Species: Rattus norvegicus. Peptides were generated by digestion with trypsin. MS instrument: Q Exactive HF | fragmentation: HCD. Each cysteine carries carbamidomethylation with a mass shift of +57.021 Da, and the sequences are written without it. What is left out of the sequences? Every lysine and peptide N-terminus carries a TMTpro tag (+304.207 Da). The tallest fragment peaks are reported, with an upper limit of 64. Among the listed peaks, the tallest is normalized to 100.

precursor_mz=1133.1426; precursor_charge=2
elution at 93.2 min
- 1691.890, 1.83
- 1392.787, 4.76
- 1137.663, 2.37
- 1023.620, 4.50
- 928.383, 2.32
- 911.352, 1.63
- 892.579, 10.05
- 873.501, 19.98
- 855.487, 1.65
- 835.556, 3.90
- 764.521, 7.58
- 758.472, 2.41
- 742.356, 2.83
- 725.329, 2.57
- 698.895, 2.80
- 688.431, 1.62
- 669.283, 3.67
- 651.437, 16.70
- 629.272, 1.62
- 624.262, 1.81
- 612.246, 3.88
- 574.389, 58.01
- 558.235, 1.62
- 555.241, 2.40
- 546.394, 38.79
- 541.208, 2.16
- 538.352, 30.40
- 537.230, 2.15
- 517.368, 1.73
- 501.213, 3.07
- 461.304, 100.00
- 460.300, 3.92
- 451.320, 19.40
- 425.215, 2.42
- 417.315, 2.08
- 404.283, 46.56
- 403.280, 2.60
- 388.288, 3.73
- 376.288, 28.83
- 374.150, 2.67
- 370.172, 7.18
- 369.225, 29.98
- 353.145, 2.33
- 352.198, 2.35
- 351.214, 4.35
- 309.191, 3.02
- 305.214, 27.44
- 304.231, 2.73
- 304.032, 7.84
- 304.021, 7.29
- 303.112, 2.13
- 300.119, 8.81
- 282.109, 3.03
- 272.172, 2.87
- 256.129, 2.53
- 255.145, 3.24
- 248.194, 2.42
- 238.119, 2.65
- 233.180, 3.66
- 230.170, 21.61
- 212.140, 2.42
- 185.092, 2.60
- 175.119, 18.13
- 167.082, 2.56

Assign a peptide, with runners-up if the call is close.
* VGIPSDPSANMGALISK: 99%

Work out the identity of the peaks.
461.30 is b(2) | 574.39 is b(3) | 404.28 is b(1) | 546.39 is a(3) | 538.35 is y(2) | 376.29 is a(1) | 305.21 is cleaved tag | 873.50 is b(6) | 451.32 is y(1) | 651.44 is y(3) | 892.58 is y(6) | 300.12 is internal PSD | 764.52 is y(4) | 370.17 is internal PSAN | 1392.79 is y(11) | 1023.62 is y(7) | 835.56 is y(5) | 501.21 is internal PSANM | 282.11 is internal PSD-H2O | 374.15 is internal ANMG | 238.12 is internal PSA-H2O | 185.09 is internal PS | 167.08 is internal PS-H2O | 256.13 is internal PSA | 758.47 is b(5) | 555.24 is internal PSDPSA | 1137.66 is y(8) | 303.11 is internal NMG | 1691.89 is y(14) | 855.49 is b(6)-H2O | 558.24 is internal PSANMG

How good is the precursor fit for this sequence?
The error is +0.5 ppm, given a calculated m/z of 1133.1421.

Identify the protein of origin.
2-aminomuconic semialdehyde dehydrogenase (Aldh8a1, D3ZXY4), residues 316 to 332 (other genes whose proteins hold it: 1).

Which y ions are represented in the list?
y1, y2, y3, y4, y5, y6, y7, y8, y11 and y14.